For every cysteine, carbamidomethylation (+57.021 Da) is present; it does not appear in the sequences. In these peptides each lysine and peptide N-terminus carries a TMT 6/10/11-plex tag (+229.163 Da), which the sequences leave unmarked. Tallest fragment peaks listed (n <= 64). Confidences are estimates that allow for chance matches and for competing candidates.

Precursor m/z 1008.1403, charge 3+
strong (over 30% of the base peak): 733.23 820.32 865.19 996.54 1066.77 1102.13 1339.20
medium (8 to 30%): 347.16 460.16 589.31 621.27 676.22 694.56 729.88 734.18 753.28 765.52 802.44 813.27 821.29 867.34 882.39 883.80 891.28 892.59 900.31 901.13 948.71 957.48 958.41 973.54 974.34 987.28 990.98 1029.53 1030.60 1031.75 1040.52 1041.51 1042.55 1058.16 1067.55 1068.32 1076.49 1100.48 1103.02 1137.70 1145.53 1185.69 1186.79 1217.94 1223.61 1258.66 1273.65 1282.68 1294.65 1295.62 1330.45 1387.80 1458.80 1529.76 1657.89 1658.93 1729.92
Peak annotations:
347.16 y3
460.16 y4
589.31 y5
676.22 y6
733.23 y7
734.18 y7 M+1
753.28 b5
765.52 b13^2+
820.32 y8
821.29 y8 M+1
865.19 b15^2+
882.39 b6
891.28 y9 or b16-18^2+
900.31 b16^2+
1029.53 b7
1066.77 b19^2+
1076.49 y11
1100.48 b8
1102.13 b20^2+
1145.53 b21^2+
1223.61 y12
1258.66 b10
1294.65 y13
1295.62 y13 M+1
1458.80 b12
1529.76 b13
1657.89 b14
Likeliest peptide: GFGYVEFASAEAAQAAM(ox)NAASGSEIDGR
Confidence: 99%
Chemical formula: C126[13C]4H197N34[15N]O46S; Calculated mass: 3021.3977 Da; Error: +0.4 ppm; Matched intensity: 55%; Backbone bonds with an ion: 18 of 27; From protein: Nucleolin S homeolog (PAPYR_8034, A0ABQ8UBH7); Organism: Paratrimastix pyriformis; Observed mass: 3021.399 Da

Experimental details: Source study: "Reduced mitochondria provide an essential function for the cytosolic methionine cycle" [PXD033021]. This sample is of Paratrimastix pyriformis origin. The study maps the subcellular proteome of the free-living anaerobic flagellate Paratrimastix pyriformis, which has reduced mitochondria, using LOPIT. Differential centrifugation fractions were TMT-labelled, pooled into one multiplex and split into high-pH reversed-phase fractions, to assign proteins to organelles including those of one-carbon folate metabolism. Sample details: material: cells; tmt channels: differential centrifugation subcellular fractions (LOPIT). Cleaved with trypsin. Acquisition: CID on Orbitrap Fusion. Low-resolution MS/MS; allow 0.5 m/z on fragment masses.